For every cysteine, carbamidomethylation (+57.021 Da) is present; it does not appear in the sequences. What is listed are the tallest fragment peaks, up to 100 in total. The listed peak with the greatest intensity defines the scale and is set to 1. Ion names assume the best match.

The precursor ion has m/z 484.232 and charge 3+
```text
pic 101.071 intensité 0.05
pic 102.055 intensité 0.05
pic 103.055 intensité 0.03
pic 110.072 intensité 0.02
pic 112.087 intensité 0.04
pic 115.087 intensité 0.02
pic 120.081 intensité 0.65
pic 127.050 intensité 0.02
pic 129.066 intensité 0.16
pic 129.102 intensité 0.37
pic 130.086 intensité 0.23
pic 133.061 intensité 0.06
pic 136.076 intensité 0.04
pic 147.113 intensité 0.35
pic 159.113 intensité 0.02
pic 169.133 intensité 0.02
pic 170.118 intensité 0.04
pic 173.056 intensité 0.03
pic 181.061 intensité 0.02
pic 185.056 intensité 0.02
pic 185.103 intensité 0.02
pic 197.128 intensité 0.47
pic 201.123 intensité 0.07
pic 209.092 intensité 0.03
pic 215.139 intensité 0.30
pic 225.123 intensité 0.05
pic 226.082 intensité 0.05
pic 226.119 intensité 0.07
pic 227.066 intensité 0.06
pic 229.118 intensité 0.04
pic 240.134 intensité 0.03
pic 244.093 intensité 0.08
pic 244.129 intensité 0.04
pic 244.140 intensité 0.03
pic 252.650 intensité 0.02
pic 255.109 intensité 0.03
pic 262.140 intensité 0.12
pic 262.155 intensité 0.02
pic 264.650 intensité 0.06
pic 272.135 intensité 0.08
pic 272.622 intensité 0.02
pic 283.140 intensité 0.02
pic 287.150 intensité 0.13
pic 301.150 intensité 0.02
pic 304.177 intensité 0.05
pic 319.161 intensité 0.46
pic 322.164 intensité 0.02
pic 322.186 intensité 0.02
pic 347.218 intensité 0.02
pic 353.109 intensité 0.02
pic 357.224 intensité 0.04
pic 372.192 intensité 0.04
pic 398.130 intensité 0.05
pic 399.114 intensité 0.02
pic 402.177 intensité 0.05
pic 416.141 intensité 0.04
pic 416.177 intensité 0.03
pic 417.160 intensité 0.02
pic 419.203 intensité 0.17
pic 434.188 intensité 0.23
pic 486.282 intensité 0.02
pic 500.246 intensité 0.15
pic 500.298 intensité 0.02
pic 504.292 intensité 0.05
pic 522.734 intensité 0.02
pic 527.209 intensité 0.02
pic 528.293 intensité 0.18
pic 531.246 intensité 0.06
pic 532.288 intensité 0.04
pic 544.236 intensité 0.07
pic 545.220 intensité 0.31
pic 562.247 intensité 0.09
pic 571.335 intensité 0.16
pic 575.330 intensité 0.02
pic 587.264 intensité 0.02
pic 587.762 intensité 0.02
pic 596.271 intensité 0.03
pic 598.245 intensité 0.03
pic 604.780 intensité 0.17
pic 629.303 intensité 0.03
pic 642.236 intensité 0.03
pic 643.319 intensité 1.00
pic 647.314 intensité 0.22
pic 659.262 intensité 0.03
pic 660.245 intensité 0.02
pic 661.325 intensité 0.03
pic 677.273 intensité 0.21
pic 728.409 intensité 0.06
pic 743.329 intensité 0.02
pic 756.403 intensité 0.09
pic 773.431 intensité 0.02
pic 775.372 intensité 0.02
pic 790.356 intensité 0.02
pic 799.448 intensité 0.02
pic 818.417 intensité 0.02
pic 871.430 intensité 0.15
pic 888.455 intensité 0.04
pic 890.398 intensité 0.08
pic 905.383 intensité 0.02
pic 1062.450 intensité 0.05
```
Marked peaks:
| m/z | ion |
|---|---|
| 101.07 | immonium Q |
| 102.06 | a1 |
| 112.09 | immonium R-17 |
| 120.08 | immonium F |
| 129.10 | y1-18 |
| 130.09 | y1-17 |
| 147.11 | y1 |
| 173.06 | internal DG |
| 201.12 | internal DL-28 |
| 215.14 | a2 |
| 225.12 | b2-18 |
| 229.12 | internal DL |
| 244.09 | internal DQ |
| 244.13 | y2-18 |
| 244.14 | internal RD-28 |
| 262.14 | y2 |
| 264.65 | b4-18(2+) |
| 272.14 | internal RD |
| 272.62 | y5-18(2+) |
| 301.15 | y3-18 |
| 304.18 | internal FR |
| 319.16 | y3 |
| 322.16 | b5-18(2+) |
| 372.19 | b3-18 |
| 416.14 | internal DQDG |
| 416.18 | y4-18 |
| 417.16 | y4-17 |
| 419.20 | internal FRD |
| 434.19 | y4 |
| 500.25 | b8-18(2+) |
| 522.73 | y9-17(2+) |
| 528.29 | b4-18 |
| 531.25 | y9(2+) |
| 532.29 | internal IFRD |
| 544.24 | y5-18 |
| 545.22 | y5-17 |
| 562.25 | y5 |
| 596.27 | y10-17(2+) |
| 604.78 | y10(2+) |
| 643.32 | b5-18 |
| 659.26 | y6-18 |
| 660.25 | y6-17 |
| 661.33 | b5 |
| 677.27 | y6 |
| 756.40 | b6-18 |
| 790.36 | y7 |
| 871.43 | b7-18 |
| 905.38 | y8 |
Putative peptide: EIFRDLDQDGDK [0.99]
Modifications: none | Formula: C61H95N17O24 | Bond coverage: 10 of 11 | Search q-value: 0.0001 | Protein match: 45 kDa calcium-binding protein (Sdf4, Q61112) | Location: 239-250 | Organism: Mus musculus

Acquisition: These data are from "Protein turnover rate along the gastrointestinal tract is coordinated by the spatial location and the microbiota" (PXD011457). The sample was obtained from Mus musculus. The sample was digested using trypsin. Fragmentation: HCD.